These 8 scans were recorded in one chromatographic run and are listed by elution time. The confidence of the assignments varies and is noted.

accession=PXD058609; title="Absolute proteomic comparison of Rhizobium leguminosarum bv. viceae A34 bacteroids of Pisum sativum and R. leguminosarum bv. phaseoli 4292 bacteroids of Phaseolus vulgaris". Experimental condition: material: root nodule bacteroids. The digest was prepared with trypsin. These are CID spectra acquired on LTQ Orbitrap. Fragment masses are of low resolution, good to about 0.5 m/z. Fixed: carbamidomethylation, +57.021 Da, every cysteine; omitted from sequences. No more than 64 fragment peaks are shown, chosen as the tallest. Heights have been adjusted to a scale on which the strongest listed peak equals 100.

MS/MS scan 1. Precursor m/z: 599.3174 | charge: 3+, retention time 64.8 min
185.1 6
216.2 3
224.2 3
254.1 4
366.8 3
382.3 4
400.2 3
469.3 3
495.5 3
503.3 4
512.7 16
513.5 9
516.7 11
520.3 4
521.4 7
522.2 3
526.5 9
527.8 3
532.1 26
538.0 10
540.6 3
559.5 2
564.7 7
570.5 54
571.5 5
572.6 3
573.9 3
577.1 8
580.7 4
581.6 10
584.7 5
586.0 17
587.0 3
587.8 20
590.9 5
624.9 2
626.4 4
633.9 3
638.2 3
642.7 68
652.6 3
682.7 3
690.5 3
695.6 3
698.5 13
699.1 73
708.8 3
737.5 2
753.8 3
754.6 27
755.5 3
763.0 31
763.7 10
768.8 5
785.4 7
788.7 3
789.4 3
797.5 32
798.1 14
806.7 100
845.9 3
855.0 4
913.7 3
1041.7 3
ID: SPSQILEQQSTFFRK - 99%
Annotated peaks: 185.1 b2; 254.1 b3-H2O; 382.3 b4-H2O; 400.2 b4; 512.7 y8-H2O(2+) or y8-NH3(2+); 513.5 b5; 521.4 y8(2+); 538.0 y13(3+); 570.5 y14(3+); 577.1 y9-H2O(2+); 586.0 y9(2+); 626.4 b6; 642.7 y10(2+); 698.5 y5; 699.1 y11(2+); 737.5 b7-H2O; 763.0 y12(2+); 785.4 y6; 797.5 y13-H2O(2+); 806.7 y13(2+); 855.0 y14(2+); 913.7 y7; 1041.7 y8

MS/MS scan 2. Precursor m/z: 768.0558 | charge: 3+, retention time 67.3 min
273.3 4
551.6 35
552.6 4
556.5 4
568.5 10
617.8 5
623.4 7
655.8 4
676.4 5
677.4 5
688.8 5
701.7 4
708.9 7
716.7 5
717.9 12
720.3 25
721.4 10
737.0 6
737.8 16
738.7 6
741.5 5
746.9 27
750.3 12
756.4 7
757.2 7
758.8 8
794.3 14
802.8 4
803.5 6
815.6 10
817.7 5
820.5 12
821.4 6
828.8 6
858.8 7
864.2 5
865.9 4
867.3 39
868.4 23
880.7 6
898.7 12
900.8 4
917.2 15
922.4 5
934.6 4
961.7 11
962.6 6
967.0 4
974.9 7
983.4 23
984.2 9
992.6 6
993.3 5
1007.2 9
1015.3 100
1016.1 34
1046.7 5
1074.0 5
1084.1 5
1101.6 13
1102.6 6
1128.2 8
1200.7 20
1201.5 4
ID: SGKPVVFLGWEPHPM(+15.99)NTNFK as its M+1 isotope - 35%; else SGKPVVFLGWEPHPM(+15.99)NTN(+0.98)FK - 20%; else SGKPVVFLGWEPHPM(+15.99)N(+0.98)TNFK - 20%
Annotated peaks (top candidate): 273.3 b3; 551.6 y9(2+); 568.5 b6; 623.4 y5; 717.9 b13(2+); 737.8 y12(2+); 794.3 y13(2+); 867.3 y7 or y14(2+); 917.2 y15(2+); 1015.3 y17(2+); 1101.6 y9; 1102.6 y9 13C; 1200.7 b11; 1201.5 b11 13C

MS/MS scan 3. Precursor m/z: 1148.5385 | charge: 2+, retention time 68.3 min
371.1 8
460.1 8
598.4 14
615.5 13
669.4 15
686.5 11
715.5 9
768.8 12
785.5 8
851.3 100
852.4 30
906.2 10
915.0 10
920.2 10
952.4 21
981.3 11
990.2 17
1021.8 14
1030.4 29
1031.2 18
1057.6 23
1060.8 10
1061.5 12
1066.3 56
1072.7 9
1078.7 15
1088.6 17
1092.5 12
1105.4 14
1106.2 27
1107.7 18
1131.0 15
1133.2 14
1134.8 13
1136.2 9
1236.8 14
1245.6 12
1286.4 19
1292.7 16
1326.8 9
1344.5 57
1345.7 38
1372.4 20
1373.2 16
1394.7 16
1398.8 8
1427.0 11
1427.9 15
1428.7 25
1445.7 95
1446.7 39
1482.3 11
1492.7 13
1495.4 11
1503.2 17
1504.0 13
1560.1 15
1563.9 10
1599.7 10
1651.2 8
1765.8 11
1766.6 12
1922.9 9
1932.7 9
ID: VFNAVDANNDGKVTPEEMQAF - 90%
Annotated peaks: 851.3 y7; 852.4 y7 13C; 952.4 y8; 1066.3 b20(2+); 1236.8 y11; 1245.6 b12; 1326.8 b13-H2O; 1344.5 b13; 1345.7 b13 13C; 1428.7 b14-NH3; 1445.7 b14; 1446.7 b14 13C; 1765.8 y16; 1766.6 y16 13C

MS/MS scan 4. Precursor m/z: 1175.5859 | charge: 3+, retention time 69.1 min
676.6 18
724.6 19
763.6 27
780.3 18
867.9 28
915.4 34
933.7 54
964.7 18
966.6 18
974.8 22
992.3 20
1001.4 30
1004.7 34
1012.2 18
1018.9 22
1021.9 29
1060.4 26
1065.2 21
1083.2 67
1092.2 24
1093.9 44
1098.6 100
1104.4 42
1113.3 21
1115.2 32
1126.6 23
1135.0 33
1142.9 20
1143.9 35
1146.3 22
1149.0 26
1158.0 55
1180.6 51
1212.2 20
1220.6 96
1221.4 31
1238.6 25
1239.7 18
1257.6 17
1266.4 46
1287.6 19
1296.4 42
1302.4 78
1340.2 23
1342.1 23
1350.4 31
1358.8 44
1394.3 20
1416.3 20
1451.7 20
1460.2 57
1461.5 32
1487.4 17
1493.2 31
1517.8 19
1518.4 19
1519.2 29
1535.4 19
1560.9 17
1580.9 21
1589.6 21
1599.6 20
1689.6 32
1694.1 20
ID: SDYANSVALAGDPRTANQAVQGVYAAGLSASGGDAAK as its M+1 isotope - 99%
Annotated peaks: 780.3 a8; 933.7 y11; 1001.4 b20(2+); 1004.7 y12; 1093.9 b22(2+); 1143.9 b23(2+); 1180.6 y25(2+); 1238.6 y14; 1239.7 y14 13C; 1266.4 y27(2+); 1296.4 b26(2+); 1302.4 y28(2+); 1358.8 y29(2+); 1394.3 y30(2+); 1460.2 b30(2+); 1487.4 y32(2+); 1535.4 y33-H2O(2+); 1560.9 b33(2+); 1589.6 b16; 1689.6 b36(2+)

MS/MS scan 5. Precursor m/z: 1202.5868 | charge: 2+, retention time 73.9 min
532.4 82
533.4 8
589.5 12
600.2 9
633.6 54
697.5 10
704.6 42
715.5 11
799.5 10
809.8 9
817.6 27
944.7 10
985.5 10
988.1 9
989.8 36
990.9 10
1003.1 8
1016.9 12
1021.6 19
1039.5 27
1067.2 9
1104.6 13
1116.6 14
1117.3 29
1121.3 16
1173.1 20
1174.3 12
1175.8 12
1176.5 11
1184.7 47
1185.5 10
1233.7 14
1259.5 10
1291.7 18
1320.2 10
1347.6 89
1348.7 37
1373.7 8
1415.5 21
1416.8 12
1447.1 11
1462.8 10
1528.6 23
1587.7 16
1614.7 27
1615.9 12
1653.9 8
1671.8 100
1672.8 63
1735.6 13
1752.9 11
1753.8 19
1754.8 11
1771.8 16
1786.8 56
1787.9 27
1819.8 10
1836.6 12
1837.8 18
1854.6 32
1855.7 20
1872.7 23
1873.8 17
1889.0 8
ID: GTLTGSTN(+0.98)GPAVNEDGDLATPFLR - 95%
Annotated peaks: 532.4 y4; 533.4 y4 13C; 600.2 b7-H2O; 633.6 y5; 704.6 y6; 817.6 y7; 944.7 y18(2+); 988.1 y19(2+); 989.8 y9; 990.9 y9 13C; 1039.5 b12-H2O; 1067.2 y21(2+); 1104.6 y10; 1233.7 y11; 1347.6 y12; 1348.7 y12 13C; 1415.5 b15; 1587.7 b17; 1614.7 y15; 1615.9 y15 13C; 1653.9 y16-H2O; 1671.8 y16; 1672.8 y16 13C; 1753.8 b19-H2O; 1771.8 b19; 1786.8 y17; 1787.9 y17 13C; 1872.7 b20; 1873.8 b20 13C

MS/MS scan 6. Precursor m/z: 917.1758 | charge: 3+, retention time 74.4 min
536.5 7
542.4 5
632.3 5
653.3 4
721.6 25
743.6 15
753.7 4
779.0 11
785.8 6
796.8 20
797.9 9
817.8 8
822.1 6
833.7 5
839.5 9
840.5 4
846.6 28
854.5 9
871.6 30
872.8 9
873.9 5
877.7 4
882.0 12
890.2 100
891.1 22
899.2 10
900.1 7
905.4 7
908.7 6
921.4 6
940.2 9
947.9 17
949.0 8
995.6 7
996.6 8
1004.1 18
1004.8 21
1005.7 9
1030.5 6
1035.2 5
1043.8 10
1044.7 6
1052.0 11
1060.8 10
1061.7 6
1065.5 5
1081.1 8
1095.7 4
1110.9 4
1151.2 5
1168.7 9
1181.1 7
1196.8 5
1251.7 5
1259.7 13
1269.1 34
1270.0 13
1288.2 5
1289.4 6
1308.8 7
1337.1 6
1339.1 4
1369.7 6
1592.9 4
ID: VISDDVILDHAEREIGDKAIVTIAR as its M+1 isotope - 99%
Annotated peaks: 721.6 y13(2+); 743.6 y7; 779.0 y21(3+); 796.8 b14(2+); 854.5 y8-NH3; 871.6 y8; 872.8 y8 13C; 882.0 b16(2+); 890.2 y16(2+); 947.9 y17(2+); 1043.8 y10; 1044.7 y10 13C; 1060.8 y19(2+); 1095.7 b20(2+); 1259.7 y23-H2O(2+); 1269.1 y23(2+); 1592.9 b14

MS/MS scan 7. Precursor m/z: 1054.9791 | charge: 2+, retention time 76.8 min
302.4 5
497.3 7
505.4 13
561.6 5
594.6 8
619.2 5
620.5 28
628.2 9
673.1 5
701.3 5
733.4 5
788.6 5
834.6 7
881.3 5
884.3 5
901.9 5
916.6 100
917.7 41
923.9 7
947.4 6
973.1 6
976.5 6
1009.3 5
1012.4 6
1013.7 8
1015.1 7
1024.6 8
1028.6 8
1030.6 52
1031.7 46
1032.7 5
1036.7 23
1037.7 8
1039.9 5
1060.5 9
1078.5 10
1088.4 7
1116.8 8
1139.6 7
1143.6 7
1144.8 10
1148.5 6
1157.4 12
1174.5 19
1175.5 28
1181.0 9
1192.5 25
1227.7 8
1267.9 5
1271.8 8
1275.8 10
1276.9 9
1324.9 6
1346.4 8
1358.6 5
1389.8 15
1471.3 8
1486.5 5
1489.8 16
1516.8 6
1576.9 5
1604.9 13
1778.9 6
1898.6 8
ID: TGTASDWDMINPSLN(+0.98)GSWR - 95%; else TGTASDWDMINPSLNGSWR as its M+1 isotope - 5%
The 1 Da shift has two readings: isotope or deamidation.
Annotated peaks (top candidate): 505.4 y4; 620.5 y5; 701.3 b7-H2O; 733.4 y6; 834.6 b8; 916.6 y16-H2O(2+); 947.4 b9-H2O; 1013.7 y9-H2O; 1031.7 y9; 1032.7 y9 13C; 1060.5 b10-H2O; 1078.5 b10; 1144.8 y10; 1174.5 b11-H2O; 1175.5 b11-NH3; 1192.5 b11; 1271.8 b12-H2O; 1275.8 y11; 1276.9 y11 13C; 1358.6 b13-H2O; 1489.8 b14; 1604.9 b15; 1778.9 y15

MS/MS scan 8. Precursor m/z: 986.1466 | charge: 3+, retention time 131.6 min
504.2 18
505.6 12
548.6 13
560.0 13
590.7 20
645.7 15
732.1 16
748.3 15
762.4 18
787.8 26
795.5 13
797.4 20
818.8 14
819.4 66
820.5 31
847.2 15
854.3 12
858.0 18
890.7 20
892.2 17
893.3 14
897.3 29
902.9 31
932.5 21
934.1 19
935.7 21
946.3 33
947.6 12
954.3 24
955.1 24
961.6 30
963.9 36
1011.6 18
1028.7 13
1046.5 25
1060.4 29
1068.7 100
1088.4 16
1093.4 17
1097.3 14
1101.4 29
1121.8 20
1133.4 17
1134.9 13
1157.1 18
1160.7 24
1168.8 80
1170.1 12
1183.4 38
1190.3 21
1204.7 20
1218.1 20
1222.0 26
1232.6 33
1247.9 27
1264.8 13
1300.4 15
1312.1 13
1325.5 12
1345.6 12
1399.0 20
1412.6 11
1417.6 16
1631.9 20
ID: DIKFDPGPYDVNVIGDYNIGGDAWASR as its M+2 isotope - 50%; else DVKFEPGPYDVNVIGDYNIGGDAWASR as its M+2 isotope - 45%
Different peptides fit this precursor.
Annotated peaks (top candidate): 762.4 y7; 797.4 y15(2+); 819.4 y8; 820.5 y8 13C; 932.5 y9; 946.3 b17-H2O(2+); 961.6 y18(2+); 1046.5 y10; 1068.7 b19(2+); 1097.3 b20(2+); 1168.8 y22(2+); 1183.4 b22(2+)